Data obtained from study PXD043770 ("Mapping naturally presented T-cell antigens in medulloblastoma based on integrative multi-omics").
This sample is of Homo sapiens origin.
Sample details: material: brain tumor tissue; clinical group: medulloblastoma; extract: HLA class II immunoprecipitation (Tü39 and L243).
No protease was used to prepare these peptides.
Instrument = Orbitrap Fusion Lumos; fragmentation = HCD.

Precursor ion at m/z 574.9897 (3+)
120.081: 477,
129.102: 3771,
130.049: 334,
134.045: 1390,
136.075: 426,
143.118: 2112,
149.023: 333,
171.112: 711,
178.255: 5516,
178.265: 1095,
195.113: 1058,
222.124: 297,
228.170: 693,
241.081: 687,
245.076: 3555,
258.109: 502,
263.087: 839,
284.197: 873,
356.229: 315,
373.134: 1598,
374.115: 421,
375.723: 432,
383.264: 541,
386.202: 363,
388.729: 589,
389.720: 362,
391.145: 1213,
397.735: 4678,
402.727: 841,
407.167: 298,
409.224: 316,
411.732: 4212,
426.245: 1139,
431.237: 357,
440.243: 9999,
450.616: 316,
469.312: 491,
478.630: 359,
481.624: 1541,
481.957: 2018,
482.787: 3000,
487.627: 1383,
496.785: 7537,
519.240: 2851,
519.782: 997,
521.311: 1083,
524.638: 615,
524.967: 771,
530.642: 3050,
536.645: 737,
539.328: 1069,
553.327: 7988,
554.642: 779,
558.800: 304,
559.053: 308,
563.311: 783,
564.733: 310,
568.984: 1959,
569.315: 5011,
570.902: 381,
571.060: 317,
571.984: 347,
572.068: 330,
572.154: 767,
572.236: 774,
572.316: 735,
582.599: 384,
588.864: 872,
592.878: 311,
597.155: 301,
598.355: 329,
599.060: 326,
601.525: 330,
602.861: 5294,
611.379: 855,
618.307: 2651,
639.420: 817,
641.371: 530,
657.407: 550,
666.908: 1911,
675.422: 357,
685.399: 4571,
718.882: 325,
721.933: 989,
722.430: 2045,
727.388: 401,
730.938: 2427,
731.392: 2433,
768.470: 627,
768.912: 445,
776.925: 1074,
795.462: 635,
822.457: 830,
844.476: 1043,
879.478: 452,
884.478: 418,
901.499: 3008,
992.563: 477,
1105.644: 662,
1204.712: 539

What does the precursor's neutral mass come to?
Multiplying (m/z − 1.00728) by 3 gives a neutral mass of 1721.947 Da.

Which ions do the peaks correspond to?
y(1) 134.045 | a(2) 143.118 | b(2) 171.112 | int. VK 228.170 | y(2)-H2O 245.076 | int. QE 258.109 | y(2) 263.087 | int. GLL 284.197 | int. VKQ 356.229 | y(3)-H2O 373.134 | y(3)-NH3 374.115 | int. GLLV 383.264 | int. KQE 386.202 | y(3) 391.145 | b(8)-H2O++ 402.727 | b(8)++ 411.732 | b(9)-H2O++ 431.237 | b(9)++ 440.243 | int. LVKQ 469.312 | b(10)++ 496.785 | y(4) 519.240 | y(9)++ 519.782 | b(11)++ 553.327 | parent-H2O+++ 568.984 | parent-NH3+++ 569.315 | b(12)++ 602.861 | y(5) 618.307 | a(7) 657.407 | b(13)++ 666.908 | b(7) 685.399 | y(13)-NH3++ 718.882 | b(14)-H2O++ 721.933 | b(14)-NH3++ 722.430 | y(13)++ 727.388 | b(14)++ 730.938 | y(6) 731.392 | y(14)++ 776.925 | b(15)++ 795.462 | b(8) 822.457 | y(7) 844.476 | b(9) 879.478 | y(8)-NH3 884.478 | y(8) 901.499 | b(10) 992.563 | b(11) 1105.644 | b(12) 1204.712

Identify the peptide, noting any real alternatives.
GIVRTGTHGLLVKQED, confident

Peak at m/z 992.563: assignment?
m/z 992.563 = b(10); the first 10 residues (GIVRTGTHGL), charge 1+.

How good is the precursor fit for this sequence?
By calculation the m/z is 574.9881, which means an error of +2.8 ppm.

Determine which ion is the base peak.
m/z 440.243 = b(9)++; the first 9 residues (GIVRTGTHG), charge 2+.

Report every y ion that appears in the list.
y1, y2, y3, y4, y5, y6, y7, y8, y9, y13 and y14.